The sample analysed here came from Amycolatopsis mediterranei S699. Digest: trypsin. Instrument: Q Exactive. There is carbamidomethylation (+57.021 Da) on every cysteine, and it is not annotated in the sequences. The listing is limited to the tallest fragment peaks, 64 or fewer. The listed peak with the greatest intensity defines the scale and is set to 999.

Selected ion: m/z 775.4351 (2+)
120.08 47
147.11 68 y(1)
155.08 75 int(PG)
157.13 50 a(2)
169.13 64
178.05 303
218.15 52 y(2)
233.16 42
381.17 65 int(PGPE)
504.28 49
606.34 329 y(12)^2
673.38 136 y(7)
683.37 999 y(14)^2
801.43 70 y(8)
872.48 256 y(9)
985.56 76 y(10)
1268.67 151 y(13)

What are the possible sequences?
ALPGPELAQALEAAAK, very high